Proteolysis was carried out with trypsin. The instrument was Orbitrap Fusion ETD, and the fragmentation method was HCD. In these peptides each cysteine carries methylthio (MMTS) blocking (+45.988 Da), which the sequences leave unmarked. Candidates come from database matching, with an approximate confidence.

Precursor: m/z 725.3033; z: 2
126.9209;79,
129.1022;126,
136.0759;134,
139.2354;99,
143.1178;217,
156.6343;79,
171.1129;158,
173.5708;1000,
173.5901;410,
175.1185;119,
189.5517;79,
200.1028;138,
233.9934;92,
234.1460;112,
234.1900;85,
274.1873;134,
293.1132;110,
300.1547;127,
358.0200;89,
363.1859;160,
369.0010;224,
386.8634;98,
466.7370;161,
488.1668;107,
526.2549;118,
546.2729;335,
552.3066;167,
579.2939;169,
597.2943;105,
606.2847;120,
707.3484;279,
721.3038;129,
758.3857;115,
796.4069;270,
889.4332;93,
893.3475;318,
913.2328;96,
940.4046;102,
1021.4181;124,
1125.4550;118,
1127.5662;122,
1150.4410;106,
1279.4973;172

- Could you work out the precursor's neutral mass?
  1448.592 Da [(m/z − 1.00728) × 2].

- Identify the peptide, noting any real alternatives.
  {"AVEEQGDDQDSEK": 0.99}

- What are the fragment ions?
    129.1022 y1-H2O
  143.1178 a2
  171.1129 b2
  300.1547 b3
  363.1859 y3
  606.2847 y5
  721.3038 y6
  893.3475 y8
  1021.4181 y9
  1150.4410 y10
  1279.4973 y11

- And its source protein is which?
  Heterogeneous nuclear ribonucleoprotein U-like protein 2 (Hnrnpul2, Q00PI9), residues 173 to 185.

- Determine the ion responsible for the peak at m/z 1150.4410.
  m/z 1150.4410 represents y10, namely the last 10 residues (EQGDDQDSEK), charge 1+.